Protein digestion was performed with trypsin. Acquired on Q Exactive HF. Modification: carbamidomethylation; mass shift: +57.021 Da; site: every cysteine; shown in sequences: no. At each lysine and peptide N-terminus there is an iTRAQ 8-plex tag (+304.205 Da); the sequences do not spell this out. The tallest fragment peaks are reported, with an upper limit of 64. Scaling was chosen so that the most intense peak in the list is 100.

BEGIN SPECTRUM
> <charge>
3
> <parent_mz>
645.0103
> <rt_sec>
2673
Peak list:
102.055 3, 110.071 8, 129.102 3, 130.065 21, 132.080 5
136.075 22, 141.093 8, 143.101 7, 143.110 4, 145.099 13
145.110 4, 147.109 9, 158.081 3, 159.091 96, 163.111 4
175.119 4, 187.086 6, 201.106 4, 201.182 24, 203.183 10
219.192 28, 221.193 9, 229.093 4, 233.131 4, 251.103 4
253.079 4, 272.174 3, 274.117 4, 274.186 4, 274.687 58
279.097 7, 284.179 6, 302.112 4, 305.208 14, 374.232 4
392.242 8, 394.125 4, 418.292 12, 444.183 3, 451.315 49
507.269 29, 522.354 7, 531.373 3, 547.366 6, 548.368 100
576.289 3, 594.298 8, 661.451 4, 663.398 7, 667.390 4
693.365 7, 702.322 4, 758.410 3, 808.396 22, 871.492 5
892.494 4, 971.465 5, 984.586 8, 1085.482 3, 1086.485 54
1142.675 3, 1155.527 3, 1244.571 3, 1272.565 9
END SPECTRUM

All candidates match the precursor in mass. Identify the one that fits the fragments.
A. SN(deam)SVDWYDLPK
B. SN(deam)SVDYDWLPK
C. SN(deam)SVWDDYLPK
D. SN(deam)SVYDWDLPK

Choose B, SN(deam)SVDYDWLPK. Ion matches (b and y): 10 for A, 12 for B, 9 for C and 10 for D.

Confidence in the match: high
Ions assigned:
mz,ion
548.37,y2
159.09,immonium W
274.69,y2++
1086.49,b7
451.32,y1
507.27,b2
808.40,b5
136.08,immonium Y
1272.57,b8
392.24,b1
594.30,b3
693.37,b4
279.10,internal DY
971.47,b6
274.12,internal DW-CO
394.13,internal DYD
661.45,y3
251.10,internal DY-CO
302.11,internal DW
1244.57,a8
576.29,b3-H2O